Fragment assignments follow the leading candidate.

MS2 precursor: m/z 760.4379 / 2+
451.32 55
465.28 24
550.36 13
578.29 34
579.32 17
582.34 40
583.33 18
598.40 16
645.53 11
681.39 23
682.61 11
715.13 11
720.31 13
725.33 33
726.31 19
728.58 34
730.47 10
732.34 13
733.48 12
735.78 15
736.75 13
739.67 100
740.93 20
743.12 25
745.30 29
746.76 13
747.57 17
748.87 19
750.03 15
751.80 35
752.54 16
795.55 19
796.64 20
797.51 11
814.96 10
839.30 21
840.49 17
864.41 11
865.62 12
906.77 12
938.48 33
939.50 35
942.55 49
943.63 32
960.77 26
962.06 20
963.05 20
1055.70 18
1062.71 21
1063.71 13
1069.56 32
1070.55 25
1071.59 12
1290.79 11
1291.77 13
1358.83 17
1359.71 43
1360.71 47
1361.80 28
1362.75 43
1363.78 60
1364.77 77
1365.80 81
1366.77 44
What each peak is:
- 451.32: y1+
- 465.28: b1+
- 550.36: a2+
- 578.29: b2+
- 579.32: b2+ 13C
- 582.34: y2+
- 583.33: y2+ 13C
- 681.39: y3+
- 725.33: b3+
- 726.31: b3+ 13C
- 751.80: parent-H2O++
- 795.55: y4+
- 839.30: b4+
- 938.48: b5+
- 942.55: y5+
- 943.63: y5+ 13C
- 1055.70: y6+
- 1069.56: b6+
- 1070.55: b6+ 13C
Candidate: [TMTpro]-C[Carbamidomethyl]IFNVMK[TMTpro]
Estimated confidence: 0.99
Mods: a TMTpro tag on the N-terminus, carbamidomethylation on C1 and a TMTpro tag on K7; Precursor error: +4.3 ppm; Bond coverage: 6 of 6; Precursor neutral mass: 1518.861 Da; Residues the ladder does not order: none

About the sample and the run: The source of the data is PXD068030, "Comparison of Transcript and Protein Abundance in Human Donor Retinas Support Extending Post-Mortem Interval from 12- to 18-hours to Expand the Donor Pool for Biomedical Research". The sample comes from Homo sapiens. Sample details: material: retina (macular punch inferior to fovea); mixed in multiplex: post-mortem interval 12 h and 18 h, 7 donors; fraction: high pH fraction 34% acetonitrile. Protease used: trypsin. Instrument and fragmentation method: Orbitrap Eclipse, CID. Low-resolution MS/MS; allow 0.5 m/z on fragment masses.